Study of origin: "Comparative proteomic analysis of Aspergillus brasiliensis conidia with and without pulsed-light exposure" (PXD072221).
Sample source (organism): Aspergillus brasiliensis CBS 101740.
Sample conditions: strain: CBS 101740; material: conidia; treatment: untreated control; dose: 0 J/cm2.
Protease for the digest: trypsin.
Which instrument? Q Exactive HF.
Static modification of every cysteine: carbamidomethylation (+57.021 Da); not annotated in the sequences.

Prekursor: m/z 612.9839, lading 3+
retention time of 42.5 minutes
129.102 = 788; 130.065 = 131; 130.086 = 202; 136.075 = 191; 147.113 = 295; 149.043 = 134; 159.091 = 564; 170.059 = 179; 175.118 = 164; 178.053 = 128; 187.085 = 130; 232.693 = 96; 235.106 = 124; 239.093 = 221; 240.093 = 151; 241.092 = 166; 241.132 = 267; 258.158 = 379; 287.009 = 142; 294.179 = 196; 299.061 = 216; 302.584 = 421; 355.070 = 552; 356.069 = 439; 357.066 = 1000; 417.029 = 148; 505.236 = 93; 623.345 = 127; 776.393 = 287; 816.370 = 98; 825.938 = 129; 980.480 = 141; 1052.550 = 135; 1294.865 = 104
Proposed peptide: WVKDEKAEDIDLTFK, 0.90
Formula: C84H129N19O27
Calculated monoisotopic mass: 1835.9305 Da
Precursor error: -0.4 ppm
Backbone bonds with an ion: 6 of 14
Stretches of unproven order: K3-A7, E8-I10, D11-T13
What each peak is: 129.102 -> y1-H2O; 130.086 -> y1-NH3; 147.113 -> y1; 159.091 -> immonium W; 258.158 -> a2; 294.179 -> y2; 623.345 -> y5; 776.393 -> y13++; 825.938 -> y14++; 980.480 -> y8